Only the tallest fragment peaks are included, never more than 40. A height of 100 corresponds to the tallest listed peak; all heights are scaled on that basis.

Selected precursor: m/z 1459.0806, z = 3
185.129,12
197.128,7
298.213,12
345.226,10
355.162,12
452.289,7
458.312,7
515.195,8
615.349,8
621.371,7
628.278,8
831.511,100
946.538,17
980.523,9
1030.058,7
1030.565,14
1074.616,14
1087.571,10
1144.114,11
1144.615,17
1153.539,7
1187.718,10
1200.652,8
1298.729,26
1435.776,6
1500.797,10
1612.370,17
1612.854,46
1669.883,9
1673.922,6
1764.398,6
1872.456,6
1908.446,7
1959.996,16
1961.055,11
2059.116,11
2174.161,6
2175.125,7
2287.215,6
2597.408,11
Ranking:
- LALYTAC[Carbamidomethyl]GGMNPQEC[Carbamidomethyl]LPVILDVGTENEELLKDPLYIGLR: 90%
Matched intensity: 68%
Bonds covered: 15 of 38
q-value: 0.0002
Protein: NADP-dependent malic enzyme (ME1, P48163)
Measured neutral mass: 4374.220 Da
Peak identities: 345.226 [y3] | 458.312 [y4] | 621.371 [y5] | 831.511 [y7] | 946.538 [y8] | 1187.718 [y10] | 980.523 [y17^2] | 2059.116 [y18] | 1030.058 [y18^2] | 2174.161 [y19] | 1087.571 [y19^2] | 2287.215 [y20] | 1144.114 [y20^2] | 1200.652 [y21^2] | 1298.729 [y23^2] | 1612.370 [y28^2] | 185.129 [b2] | 298.213 [b3] | 615.349 [b6-H2O] | 197.128 [int(PV)] | 355.162 [int(PQE)] | 515.195 [int(PQEC[Carbamidomethyl])] | 628.278 [int(PQEC[Carbamidomethyl]L)] | 1030.565 [y18^2 isotope] | 1144.615 [y20^2 isotope]

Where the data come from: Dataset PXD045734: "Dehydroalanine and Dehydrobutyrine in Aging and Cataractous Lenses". The analysed material came from Homo sapiens. Sample details: material: lens fiber cells; extract: urea-insoluble fraction; lens region: outer nucleus. For digestion, trypsin was used. For these measurements the instrument was Q Exactive and fragmentation was done by HCD.